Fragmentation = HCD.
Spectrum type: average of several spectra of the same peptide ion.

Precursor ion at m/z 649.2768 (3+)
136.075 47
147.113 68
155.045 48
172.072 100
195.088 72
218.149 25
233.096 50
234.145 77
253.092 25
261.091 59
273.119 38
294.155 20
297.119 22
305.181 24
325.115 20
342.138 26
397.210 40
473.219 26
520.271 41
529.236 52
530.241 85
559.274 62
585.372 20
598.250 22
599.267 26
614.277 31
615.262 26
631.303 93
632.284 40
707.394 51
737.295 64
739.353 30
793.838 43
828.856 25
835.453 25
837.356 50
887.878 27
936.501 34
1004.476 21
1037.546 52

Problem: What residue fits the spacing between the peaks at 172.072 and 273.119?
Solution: Spacing 101.047 -> threonine (T), residue mass 101.048.

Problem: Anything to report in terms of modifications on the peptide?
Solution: Yes, it bears oxidation on N9.

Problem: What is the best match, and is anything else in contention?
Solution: GNTSLYDHN[+15.9949]NNTSDYSK
Estimated confidence: very strong

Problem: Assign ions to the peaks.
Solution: 172.072 b2, 234.145 y2, 147.113 y1, 737.295 y12++, 529.236 internal LYDH, 837.356 y14++, 155.045 b2-NH3, 136.075 immonium Y, 793.838 y13++, 397.210 y3, 273.119 b3, 887.878 y15++, 342.138 b4-H2O, 599.267 y5, 253.092 internal DH, 598.250 y10++

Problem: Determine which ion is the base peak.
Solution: The peak at m/z 172.072 is b2: the first 2 residues (GN), charge 1+.

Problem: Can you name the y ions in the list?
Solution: y1, y2, y3, y5, y10, y12, y13, y14 and y15.

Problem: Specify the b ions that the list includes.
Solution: b2 and b3.